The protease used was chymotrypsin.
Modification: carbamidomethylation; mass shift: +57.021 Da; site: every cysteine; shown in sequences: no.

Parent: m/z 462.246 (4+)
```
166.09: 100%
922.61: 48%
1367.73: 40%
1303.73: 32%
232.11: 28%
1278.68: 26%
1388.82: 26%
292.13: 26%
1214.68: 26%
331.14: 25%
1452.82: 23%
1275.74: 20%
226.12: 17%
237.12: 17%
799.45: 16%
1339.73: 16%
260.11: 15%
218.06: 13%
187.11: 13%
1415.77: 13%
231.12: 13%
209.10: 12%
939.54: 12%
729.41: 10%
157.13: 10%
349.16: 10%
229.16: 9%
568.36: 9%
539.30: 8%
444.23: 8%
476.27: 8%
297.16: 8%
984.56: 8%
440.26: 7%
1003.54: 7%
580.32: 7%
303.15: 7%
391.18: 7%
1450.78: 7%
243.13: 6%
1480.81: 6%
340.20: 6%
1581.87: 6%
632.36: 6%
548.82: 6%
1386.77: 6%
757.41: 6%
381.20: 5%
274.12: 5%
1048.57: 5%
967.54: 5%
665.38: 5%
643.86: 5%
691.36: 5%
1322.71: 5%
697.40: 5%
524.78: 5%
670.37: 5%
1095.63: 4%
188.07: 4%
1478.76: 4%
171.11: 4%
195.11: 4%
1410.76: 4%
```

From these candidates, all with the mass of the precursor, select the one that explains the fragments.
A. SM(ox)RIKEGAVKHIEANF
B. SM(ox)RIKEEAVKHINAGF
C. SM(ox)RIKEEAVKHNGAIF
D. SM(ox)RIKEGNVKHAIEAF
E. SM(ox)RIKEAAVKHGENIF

D, sequence SM(ox)RIKEGNVKHAIEAF. A count of matched b and y ions gives 5 for A, 4 for B, 4 for C, 8 for D and 4 for E.

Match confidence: 99%
Ion assignments: 166.09: y1, 237.12: y2, 381.20: b6^2, 391.18: b3, 440.26: b4-64, 568.36: b5-64, 580.32: b10^2, 632.36: b5, 697.40: b6-64, 967.54: b9-64, 1095.63: b10-64, 1278.68: b11-18, 1303.73: b12-64, 1339.73: a12, 1367.73: b12, 1452.82: a13, 1480.81: b13